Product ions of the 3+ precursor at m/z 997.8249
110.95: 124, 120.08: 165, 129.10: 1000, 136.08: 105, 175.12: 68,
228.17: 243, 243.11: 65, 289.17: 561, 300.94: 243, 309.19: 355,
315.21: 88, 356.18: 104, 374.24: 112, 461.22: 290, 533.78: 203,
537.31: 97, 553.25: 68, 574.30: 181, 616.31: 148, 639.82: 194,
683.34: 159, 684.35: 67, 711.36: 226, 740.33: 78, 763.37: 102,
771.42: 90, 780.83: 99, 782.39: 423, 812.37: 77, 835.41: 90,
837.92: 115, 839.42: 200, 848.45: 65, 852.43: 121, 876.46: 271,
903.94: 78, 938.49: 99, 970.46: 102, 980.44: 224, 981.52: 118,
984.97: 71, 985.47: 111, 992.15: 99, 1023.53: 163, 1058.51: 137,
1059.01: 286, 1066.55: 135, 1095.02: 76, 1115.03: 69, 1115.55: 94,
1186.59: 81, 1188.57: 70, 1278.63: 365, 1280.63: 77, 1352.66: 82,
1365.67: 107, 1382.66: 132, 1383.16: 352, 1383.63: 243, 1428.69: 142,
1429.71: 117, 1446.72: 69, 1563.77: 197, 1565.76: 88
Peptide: VKSDADFIFYNQPTSPDGAVQHLGDNR
ID confidence: 99%
Mods: none
Bond coverage: 18 of 26
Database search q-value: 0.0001
Protein match: TerD family protein (RAK27_13140, A0AAW9K838)
Protein positions: 55-81
Organism: Carnobacterium maltaromaticum
Precursor neutral mass: 2990.453 Da
Identified fragments:
immonium F 120.08
immonium Y 136.08
y1 175.12
b2 228.17
internal NQ 243.11
y2 289.17
b3 315.21
y6(2+) 356.18
y4 461.22
y10(2+) 533.78
internal FYNQ 553.25
y5 574.30
b6 616.31
y12(2+) 639.82
y13(2+) 683.34
y6 711.36
b7 763.37
y15(2+) 782.39
y16-NH3(2+) 837.92
y7 839.42
b8 876.46
y8 938.49
y18(2+) 984.97
y18(2+) 13C 985.47
precursor-NH3(3+) 992.15
b9 1023.53
y19(2+) 1058.51
y19(2+) 13C 1059.01
y10 1066.55
b10 1186.59
y21(2+) 1188.57
y12 1278.63
y13 1365.67
y25(2+) 1382.66
y25(2+) 13C 1383.16
b12 1428.69
y15 1563.77

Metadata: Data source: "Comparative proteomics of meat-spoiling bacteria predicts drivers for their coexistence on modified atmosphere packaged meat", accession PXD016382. Protease: trypsin. The instrument was Q Exactive HF-X, and the fragmentation method was HCD.